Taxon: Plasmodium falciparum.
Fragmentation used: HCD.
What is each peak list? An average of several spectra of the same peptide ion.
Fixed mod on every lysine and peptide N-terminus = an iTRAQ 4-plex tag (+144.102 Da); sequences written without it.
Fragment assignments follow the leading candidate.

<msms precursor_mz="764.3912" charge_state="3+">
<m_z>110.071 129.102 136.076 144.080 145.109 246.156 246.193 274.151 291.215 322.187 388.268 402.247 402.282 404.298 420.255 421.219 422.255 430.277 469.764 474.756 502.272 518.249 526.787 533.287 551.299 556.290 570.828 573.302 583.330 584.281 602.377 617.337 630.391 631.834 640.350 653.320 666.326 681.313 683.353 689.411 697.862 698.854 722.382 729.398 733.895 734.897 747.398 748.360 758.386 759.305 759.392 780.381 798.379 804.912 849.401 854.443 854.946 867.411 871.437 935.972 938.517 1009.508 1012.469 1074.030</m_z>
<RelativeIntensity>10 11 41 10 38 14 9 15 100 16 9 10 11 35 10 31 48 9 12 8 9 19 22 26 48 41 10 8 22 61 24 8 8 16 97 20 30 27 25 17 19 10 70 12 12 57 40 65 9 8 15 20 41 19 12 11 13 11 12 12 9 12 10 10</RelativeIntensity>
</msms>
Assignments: 291.215 is y1, 422.255 is y2, 551.299 is y3, 666.326 is y4, 938.517 is y5, 469.764 is y5^2, 526.787 is y6^2, 583.330 is y7^2, 640.350 is y8^2, 697.862 is y9^2, 747.398 is y10^2, 804.912 is y11^2, 854.443 is y12^2, 935.972 is y13^2, 1009.508 is y14^2, 274.151 is b1, 421.219 is b2, 584.281 is b3, 683.353 is b4, 798.379 is b5, 1012.469 is b7, 533.287 is y3-H2O, 631.834 is y8-NH3^2, 246.156 is a1, 556.290 is a3, 758.386 is p-H2O^3, 502.272 is NKD internal, 136.076 is imm Y, 145.109 is tag ion, 854.946 is y12^2 iso1
ID: EFYVDVDNLNKDEMK
How sure: 99%
Mods: only the fixed ones
Molecular formula: C93[13C]9H159N22[15N]3O32S
Theoretical neutral mass: 2290.1517 Da
Intensity explained: 60%
Cleavages seen: 14 of 14
Stretches of unproven order: none